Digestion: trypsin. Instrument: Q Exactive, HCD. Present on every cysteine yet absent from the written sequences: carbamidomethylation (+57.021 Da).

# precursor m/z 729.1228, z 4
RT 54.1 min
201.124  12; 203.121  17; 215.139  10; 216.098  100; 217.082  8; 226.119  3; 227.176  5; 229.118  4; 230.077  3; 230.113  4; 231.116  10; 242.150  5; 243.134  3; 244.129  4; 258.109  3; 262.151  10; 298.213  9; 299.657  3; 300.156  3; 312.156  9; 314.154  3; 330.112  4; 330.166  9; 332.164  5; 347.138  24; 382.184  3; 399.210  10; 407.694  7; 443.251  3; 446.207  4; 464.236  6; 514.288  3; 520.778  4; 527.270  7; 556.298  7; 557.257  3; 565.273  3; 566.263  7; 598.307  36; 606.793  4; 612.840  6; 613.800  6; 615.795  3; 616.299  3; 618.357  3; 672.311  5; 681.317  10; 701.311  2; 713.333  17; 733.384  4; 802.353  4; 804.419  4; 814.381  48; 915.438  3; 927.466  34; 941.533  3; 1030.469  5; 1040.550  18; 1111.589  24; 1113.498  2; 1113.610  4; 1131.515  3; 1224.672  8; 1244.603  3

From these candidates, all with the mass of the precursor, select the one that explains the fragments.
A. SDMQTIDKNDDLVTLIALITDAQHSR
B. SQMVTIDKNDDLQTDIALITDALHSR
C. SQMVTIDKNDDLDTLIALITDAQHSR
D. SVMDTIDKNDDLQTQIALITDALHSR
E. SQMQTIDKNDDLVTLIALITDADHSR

Answer: C

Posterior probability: 99%
Interpreted peaks: int. VT = 201.124, int. MV-28 = 203.121, int. TI = 215.139, b2 = 216.098, int. DT = 217.082, int. LI = 227.176, int. ID = 229.118, int. ND = 230.077, int. MV = 231.116, int. DK = 244.129, y2 = 262.151, int. LIA = 298.213, y5^2+ = 299.657, int. TID-18 = 312.156, int. MVT-18 = 314.154, b3-17 = 330.112, int. TID = 330.166, int. MVT = 332.164, b3 = 347.138, y3-17 = 382.184, y3 = 399.210, y7^2+ = 407.694, int. LDTL = 443.251, b4 = 446.207, y8^2+ = 464.236, y9^2+ = 520.778, y4 = 527.270, y10^2+ = 556.298, y5 = 598.307, y11^2+ = 612.840, b12-17^2+ = 672.311, y6 = 713.333, y7 = 814.381, y8 = 927.466, y9 = 1040.550, y10 = 1111.589, y11 = 1224.672